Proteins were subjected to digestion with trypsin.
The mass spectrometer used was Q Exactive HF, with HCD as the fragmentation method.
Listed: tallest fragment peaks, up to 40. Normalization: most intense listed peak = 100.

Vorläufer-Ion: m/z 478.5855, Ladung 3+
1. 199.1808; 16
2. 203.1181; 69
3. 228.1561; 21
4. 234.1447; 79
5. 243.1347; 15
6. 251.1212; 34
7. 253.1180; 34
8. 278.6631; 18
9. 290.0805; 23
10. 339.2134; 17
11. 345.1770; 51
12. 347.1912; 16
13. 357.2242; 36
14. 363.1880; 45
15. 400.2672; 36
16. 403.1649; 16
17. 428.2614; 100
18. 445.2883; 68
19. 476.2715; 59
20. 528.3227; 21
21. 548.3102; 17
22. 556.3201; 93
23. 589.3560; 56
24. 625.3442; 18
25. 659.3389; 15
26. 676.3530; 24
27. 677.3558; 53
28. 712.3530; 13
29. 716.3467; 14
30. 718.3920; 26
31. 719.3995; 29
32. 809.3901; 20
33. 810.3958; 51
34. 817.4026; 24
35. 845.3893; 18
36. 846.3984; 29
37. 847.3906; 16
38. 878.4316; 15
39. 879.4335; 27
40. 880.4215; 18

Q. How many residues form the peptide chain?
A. 12 residues long.

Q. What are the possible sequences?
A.
1. RLSAQC(+57.02)ELIESK, probability 99%

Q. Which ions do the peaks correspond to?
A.
y2: 234.1447
y3: 363.1880
y4: 476.2715
y5: 589.3560
y6: 718.3920
y7: 878.4316
b3: 357.2242
b4: 428.2614
b5: 556.3201
b5²⁺: 278.6631
b6: 716.3467
b7: 845.3893
y3-H2O: 345.1770
b3-H2O: 339.2134
a4: 400.2672
a5: 528.3227
a7: 817.4026
internal EL: 243.1347
internal C(+57.02)E: 290.0805
internal C(+57.02)EL: 403.1649

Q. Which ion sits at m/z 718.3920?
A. m/z 718.3920: y6, the last 6 residues (ELIESK), charge 1+.

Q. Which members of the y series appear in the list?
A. y2, y3, y4, y5, y6 and y7.